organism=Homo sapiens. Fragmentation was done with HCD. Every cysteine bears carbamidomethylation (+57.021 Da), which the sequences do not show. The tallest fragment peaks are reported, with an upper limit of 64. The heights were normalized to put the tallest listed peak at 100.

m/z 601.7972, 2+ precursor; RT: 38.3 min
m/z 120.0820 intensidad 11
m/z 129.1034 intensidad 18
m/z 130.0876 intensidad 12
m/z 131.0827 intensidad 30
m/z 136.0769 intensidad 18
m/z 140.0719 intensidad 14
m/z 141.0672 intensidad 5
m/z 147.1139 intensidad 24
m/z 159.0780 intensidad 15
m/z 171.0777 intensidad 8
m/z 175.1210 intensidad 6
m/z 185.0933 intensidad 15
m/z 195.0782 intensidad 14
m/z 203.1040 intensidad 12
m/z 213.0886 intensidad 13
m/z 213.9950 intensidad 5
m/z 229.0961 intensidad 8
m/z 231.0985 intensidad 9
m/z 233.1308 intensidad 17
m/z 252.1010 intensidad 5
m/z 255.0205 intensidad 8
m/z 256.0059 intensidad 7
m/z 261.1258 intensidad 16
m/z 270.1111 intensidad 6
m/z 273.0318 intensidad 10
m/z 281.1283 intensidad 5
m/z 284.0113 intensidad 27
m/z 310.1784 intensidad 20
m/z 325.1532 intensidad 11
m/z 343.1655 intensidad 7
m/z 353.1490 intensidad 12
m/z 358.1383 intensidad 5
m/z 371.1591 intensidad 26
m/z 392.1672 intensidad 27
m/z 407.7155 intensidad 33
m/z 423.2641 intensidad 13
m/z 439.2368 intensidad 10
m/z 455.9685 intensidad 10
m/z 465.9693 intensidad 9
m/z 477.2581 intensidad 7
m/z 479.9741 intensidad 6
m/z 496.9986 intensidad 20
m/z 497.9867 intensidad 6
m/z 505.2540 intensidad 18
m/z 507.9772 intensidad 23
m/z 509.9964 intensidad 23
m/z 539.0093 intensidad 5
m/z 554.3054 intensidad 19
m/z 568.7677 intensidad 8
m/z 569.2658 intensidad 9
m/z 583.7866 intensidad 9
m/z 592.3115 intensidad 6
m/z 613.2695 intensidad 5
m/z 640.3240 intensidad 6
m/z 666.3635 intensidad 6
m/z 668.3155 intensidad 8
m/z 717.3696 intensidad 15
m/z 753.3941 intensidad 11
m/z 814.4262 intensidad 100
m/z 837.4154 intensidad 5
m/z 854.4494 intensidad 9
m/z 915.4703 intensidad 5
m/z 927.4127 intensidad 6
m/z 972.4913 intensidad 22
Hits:
1. ETGTPYMLYK	99%
Calculated mass: 1201.5689 Da
Share of listed intensity explained: 48%
Order taken from the database: E1-T2
Annotation: [(129.1034, "y1-H2O"), (130.0876, "y1-NH3"), (136.0769, "imm Y"), (147.1139, "y1"), (203.1040, "a2"), (213.0886, "b2-H2O"), (231.0985, "b2"), (270.1111, "b3-H2O"), (310.1784, "y2"), (371.1591, "b4-H2O"), (392.1672, "internal PYM"), (407.7155, "y6++"), (423.2641, "y3"), (505.2540, "internal PYML"), (554.3054, "y4"), (668.3155, "internal PYMLY"), (717.3696, "y5"), (814.4262, "y6"), (915.4703, "y7"), (972.4913, "y8")]
Probably co-isolated: NNESIEPYTSNIYTR (3+, m/z 600.96): y1 175.1210, b2 229.0961, b3 358.1383, y3 439.2368, y5 666.3635, y6 753.3941